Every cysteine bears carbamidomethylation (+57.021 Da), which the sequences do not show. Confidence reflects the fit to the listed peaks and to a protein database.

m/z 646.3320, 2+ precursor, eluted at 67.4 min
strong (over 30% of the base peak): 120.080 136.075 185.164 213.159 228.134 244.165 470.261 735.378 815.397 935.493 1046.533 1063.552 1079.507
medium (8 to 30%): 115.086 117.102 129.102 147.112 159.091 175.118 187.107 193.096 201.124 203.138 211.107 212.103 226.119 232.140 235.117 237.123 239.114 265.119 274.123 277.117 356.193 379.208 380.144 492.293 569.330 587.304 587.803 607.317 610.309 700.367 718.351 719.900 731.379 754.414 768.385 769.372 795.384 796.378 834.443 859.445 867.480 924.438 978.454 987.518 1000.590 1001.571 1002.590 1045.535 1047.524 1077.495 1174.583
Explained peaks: a2+ at 185.16 | y4+ at 470.26 | y9+ at 1079.51 | y2+ at 244.17 | b2+ at 213.16 | y7+ at 815.40 | imm(Y) at 136.08 | y8+ at 978.45 | y1-H2O+ at 129.10 | y6+ at 700.37 | internal-TYD at 380.14 | y1+ at 147.11 | y5+ at 569.33
Assignment: LVTYDMVPEPK
Assignment confidence: confident, 99%
Mods: none
Elemental formula: C59H94N12O18S
Calculated monoisotopic mass: 1290.6530 Da
Mass error: -2.7 ppm
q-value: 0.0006
Protein match: Cytochrome c oxidase subunit 5A, mitochondrial (COX5A, P20674)
Location: 77-87
Organism: Homo sapiens
Specificity: one end was not made by the enzyme
Stretches of unproven order: L1-V2, P8-E9

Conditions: The biological source of the sample is Homo sapiens. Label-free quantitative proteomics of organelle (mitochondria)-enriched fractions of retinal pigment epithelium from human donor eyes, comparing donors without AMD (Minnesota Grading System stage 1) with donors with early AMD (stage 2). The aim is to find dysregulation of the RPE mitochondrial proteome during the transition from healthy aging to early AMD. Conditions of this sample: material: retinal pigment epithelium, organelle-enriched fraction; clinical group: early AMD (Minnesota Grading System stage 2). Digestion protease: trypsin. Instrument used: Orbitrap Fusion Lumos.